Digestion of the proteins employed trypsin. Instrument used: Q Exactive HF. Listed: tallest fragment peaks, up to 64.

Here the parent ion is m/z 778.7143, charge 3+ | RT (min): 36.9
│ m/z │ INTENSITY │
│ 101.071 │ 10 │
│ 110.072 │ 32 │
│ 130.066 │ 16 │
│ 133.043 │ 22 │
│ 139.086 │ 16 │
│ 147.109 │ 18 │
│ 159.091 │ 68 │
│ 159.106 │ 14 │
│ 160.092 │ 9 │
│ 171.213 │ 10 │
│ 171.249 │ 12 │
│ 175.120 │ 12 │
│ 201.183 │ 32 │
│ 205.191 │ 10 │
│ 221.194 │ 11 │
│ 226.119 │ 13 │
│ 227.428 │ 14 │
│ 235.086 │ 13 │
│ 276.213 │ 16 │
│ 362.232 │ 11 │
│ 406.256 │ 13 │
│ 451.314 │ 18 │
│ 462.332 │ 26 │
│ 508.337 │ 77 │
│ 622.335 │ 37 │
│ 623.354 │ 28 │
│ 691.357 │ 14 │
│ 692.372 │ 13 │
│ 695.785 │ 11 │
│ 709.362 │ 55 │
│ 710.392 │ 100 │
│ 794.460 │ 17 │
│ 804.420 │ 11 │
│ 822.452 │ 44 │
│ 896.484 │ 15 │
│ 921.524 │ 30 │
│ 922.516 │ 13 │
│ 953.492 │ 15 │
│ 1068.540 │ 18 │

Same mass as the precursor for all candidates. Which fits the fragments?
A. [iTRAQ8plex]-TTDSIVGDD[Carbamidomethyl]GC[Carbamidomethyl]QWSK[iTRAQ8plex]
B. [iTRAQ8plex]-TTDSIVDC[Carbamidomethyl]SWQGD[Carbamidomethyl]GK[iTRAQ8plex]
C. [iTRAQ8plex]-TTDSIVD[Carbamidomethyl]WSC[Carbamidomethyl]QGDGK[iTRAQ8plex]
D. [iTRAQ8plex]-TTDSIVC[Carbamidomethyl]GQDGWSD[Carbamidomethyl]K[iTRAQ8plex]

D
How many b and y ions does each candidate match? 6 for A, 7 for B, 8 for C and 11 for D.

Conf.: 90%
Peak assignments: 710.392 (y3), 159.091 (imm W), 709.362 (b4), 822.452 (b5), 622.335 (b3), 921.524 (b6), 623.354 (y2), 133.043 (imm C(cam)), 1068.540 (y6), 451.314 (y1), 896.484 (y4), 953.492 (y5), 691.357 (b4-H2O), 692.372 (y3-H2O), 406.256 (b1), 804.420 (b5-H2O), 101.071 (imm Q)